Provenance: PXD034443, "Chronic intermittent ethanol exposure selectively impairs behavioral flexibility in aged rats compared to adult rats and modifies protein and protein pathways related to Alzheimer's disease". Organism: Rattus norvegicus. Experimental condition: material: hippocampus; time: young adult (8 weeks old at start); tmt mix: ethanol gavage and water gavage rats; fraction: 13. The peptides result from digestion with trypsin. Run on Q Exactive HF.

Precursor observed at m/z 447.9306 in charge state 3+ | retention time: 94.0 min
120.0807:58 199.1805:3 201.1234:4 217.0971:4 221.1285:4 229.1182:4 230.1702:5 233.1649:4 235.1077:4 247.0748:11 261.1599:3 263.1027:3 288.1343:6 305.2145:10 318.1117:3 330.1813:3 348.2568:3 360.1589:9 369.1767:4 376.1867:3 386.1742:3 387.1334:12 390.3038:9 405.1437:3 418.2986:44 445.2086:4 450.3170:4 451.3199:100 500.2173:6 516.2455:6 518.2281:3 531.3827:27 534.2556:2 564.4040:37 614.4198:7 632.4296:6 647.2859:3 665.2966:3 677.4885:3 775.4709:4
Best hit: MDLFSALIK[TMTpro] (prob. 0.99)
Modified residues: a TMTpro tag on K9; Mass error: +0.1 ppm; Intensity explained: 60%; Neutral mass: 1340.770 Da; Order not shown by the fragments: M1-D2, F4-A6
What each peak is:
ion	m/z
immonium F	120.0807
DL-28 internal	201.1234
FS-18 internal	217.0971
DL internal	229.1182
LF-28 internal	233.1649
FS internal	235.1077
b2	247.0748
LF internal	261.1599
intact tag	305.2145
b3	360.1589
DLF internal	376.1867
y1	451.3199
y2	564.4040
b6-18	647.2859
b6	665.2966
y3	677.4885